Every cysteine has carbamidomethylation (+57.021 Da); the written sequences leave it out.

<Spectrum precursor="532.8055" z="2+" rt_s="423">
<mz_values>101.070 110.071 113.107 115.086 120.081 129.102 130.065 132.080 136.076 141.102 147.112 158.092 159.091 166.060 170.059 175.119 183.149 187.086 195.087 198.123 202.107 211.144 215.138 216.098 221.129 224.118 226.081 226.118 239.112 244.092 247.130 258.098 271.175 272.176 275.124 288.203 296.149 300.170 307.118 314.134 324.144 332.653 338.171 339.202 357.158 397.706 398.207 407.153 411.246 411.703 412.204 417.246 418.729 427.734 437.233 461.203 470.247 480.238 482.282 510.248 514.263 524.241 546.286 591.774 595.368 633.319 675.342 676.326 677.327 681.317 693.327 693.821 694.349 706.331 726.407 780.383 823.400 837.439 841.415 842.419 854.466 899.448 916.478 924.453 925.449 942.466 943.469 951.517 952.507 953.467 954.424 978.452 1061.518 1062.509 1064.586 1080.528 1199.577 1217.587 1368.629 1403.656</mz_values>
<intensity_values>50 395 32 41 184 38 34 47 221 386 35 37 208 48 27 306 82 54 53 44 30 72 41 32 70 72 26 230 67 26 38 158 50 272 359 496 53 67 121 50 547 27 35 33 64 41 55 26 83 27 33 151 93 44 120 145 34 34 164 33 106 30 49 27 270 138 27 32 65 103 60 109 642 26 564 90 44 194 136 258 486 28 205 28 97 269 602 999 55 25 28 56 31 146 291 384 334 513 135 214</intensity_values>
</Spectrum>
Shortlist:
#1 LPQMLAHVR (99%)
Elemental formula: C47H81N15O11S | Intensity explained: 28% | Bond coverage: 7 of 8 | Measured neutral mass: 1063.596 Da | Stretches of unproven order: H7-V8
Ions assigned: Q immonium (101.07), H immonium (110.07), y1-NH3 (158.09), y1 (175.12), a2 (183.15), b2 (211.14), b3 (339.20), int PQM (357.16), y3 (411.25), y7^2 (427.73), b8-NH3^2 (437.23), b4 (470.25), y4 (482.28), y5 (595.37), y6 (726.41), y7-NH3 (837.44), y7 (854.47), y8 (951.52)

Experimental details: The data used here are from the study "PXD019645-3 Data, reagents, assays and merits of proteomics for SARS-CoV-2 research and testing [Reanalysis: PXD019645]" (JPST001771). Experimental condition: material: cells. The proteins were cleaved with trypsin. Data were collected on Orbitrap Fusion Lumos.